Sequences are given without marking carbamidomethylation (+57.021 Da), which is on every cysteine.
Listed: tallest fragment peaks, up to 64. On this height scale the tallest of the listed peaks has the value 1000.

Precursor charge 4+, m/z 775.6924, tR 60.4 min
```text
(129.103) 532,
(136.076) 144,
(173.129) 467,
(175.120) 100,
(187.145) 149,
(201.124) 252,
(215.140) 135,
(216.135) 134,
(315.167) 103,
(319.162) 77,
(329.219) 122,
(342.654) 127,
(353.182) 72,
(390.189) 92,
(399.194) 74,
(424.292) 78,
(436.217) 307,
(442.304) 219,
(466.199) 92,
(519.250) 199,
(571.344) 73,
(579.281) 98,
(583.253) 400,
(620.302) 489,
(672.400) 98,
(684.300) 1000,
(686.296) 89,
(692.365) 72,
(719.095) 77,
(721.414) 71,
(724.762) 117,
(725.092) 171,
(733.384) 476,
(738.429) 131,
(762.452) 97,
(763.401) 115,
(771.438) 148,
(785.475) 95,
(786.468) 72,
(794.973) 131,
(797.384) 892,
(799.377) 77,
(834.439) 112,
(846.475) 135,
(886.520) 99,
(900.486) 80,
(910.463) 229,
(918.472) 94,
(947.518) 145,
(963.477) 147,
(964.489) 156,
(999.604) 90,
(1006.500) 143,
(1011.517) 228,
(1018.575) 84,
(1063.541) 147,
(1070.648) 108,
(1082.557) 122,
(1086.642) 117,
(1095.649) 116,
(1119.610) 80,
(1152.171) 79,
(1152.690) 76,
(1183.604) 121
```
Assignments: 175.12: y1+ | 436.22: y4+ | 583.25: y5+ | 684.30: y6+ | 342.65: y6++ | 797.38: y7+ | 399.19: y7++ | 910.46: y8+ | 1011.52: y9+ | 1082.56: y10+ | 1183.60: y11+ | 692.37: y13++ | 201.12: b2+ | 329.22: b3+ | 442.30: b4+ | 571.34: b5+ | 672.40: b6+ | 785.48: b7+ | 886.52: b8+ | 999.60: b9+ | 1070.65: b10+ | 738.43: b13++ | 794.97: b14++ | 1095.65: b20++ | 1152.17: b21++ | 519.25: y5-CH4SO+ | 620.30: y6-CH4SO+ | 733.38: y7-CH4SO+ | 390.19: y7-H2O++ | 846.48: y8-CH4SO+ | 947.52: y9-CH4SO+ | 1119.61: y11-CH4SO+ | 424.29: b4-H2O+ | 786.47: b14-NH3++ | 1086.64: b20-H2O++ | 173.13: a2+ | 771.44: p-NH3++++ | 187.15: TL-CO internal | 215.14: TL internal | 216.14: SK internal | 136.08: immonium Y
Candidates:
1. LSKIETLTLAKNYIKSLTATILTM[Oxidation]SSSR (confident)
Matched intensity: 75%; Bonds covered: 21 of 27; Source protein: Class A basic helix-loop-helix protein 15 (BHLHA15, Q7RTS1); Protein's organism: Homo sapiens; Stretches of unproven order: L1-S2, K11-Y13, S16-L17

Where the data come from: The sample originates from Homo sapiens. Enzyme used for proteolysis: trypsin. The technique used to fragment the peptides was HCD.